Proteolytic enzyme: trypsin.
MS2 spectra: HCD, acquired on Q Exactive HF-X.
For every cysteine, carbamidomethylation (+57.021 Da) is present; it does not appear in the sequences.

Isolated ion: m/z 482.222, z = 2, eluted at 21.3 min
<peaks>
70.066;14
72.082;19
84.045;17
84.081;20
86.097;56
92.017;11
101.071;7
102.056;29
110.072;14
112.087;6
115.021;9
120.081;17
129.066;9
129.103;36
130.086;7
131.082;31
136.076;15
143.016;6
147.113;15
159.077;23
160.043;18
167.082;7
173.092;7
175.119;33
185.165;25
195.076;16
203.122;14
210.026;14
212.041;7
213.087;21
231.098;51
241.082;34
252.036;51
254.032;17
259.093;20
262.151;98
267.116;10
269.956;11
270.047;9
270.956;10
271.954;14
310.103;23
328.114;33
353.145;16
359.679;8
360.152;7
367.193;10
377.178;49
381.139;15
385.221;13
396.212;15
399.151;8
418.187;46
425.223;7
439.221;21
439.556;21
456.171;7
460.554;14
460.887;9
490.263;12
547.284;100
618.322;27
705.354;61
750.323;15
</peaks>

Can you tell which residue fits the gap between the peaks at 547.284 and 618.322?
Measured gap 71.038 versus residue mass 71.037: a match to alanine (A).

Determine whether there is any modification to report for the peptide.
No, there is none to report.

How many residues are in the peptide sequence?
9 amino acid residues.

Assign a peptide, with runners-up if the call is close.
1. EESAGIDSR (confident, 99%)

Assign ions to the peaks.
- 547.28: y5
- 262.15: y2
- 705.35: y7
- 86.10: imm. L/I
- 231.10: a2
- 377.18: y3
- 241.08: b2-H2O
- 175.12: y1
- 328.11: b3-H2O
- 131.08: SA-CO internal
- 102.06: a1
- 618.32: y6
- 159.08: SA internal
- 259.09: b2
- 84.05: imm. E-H2O
- 490.26: y4
- 129.07: AG internal
- 399.15: b4-H2O
- 456.17: b5-H2O
- 101.07: AG-CO internal
- 360.15: y3-NH3
- 112.09: imm. R-NH3

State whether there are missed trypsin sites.
No missed sites.

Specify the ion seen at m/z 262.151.
The signal at m/z 262.151 corresponds to y2, namely the last 2 residues (SR), charge 1+.

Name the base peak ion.
m/z 547.284 is labelled y5, which refers to the last 5 residues (GIDSR), charge 1+.